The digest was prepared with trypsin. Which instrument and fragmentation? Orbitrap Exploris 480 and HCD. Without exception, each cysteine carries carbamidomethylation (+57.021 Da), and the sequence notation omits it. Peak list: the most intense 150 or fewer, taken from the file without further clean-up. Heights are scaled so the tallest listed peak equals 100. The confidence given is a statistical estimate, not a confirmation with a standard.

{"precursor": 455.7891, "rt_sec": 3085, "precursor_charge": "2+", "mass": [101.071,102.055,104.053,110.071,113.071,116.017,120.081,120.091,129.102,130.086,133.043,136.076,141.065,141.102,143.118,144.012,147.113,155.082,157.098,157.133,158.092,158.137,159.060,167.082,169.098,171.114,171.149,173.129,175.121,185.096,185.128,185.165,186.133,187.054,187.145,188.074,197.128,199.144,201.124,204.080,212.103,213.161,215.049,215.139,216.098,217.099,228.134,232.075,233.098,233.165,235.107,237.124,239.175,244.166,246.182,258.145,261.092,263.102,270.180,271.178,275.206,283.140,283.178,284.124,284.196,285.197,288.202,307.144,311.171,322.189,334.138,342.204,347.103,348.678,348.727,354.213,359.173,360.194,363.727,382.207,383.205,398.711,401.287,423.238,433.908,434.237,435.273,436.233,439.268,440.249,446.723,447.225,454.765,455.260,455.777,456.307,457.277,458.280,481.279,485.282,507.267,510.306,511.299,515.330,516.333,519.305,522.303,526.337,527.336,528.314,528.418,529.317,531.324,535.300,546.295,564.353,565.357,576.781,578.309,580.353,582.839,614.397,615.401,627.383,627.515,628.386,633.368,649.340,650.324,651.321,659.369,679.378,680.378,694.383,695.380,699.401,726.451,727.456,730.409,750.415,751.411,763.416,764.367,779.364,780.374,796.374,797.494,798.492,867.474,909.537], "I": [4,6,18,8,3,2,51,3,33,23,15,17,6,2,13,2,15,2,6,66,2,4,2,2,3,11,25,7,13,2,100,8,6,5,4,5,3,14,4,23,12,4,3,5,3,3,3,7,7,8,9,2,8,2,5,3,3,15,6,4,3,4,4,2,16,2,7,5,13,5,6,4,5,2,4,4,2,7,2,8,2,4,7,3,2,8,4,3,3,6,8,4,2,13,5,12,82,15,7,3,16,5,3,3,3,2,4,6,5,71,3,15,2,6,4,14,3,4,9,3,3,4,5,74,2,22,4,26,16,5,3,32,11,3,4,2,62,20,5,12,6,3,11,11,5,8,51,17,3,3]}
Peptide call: IAVVAPNVK
Chance of being right: 0.99
Not ruled out: -
Molecular formula: C42H75N11O11 | Monoisotopic mass: 909.5648 Da | Mass error: -1.2 ppm | Share of listed intensity explained: 41% | Neutral mass: 909.564 Da | Stretches of unproven order: A5-N7
Annotation:
129.102	y1-H2O+
130.086	y1-NH3+
147.113	y1+
157.133	a2+
158.137	a2+ isotope
185.128	b2+
186.133	b2+ isotope
246.182	y2+
270.180	internal AVV
283.140	internal APN
284.196	b3+
285.197	b3+ isotope
311.171	internal PNV
363.727	y7++
382.207	internal VAPN
439.268	y4-H2O+
440.249	y4-NH3+
528.314	y5+
529.317	y5+ isotope
627.383	y6+
628.386	y6+ isotope
726.451	y7+
727.456	y7+ isotope
797.494	y8+
798.492	y8+ isotope
Likely interfering peptide: CADYILR (2+, m/z 455.73): b2+ 232.075, y2+ 288.202, b3+ 347.103, y3+ 401.287, y4+ 564.353, y5+ 679.378, y6+ 750.415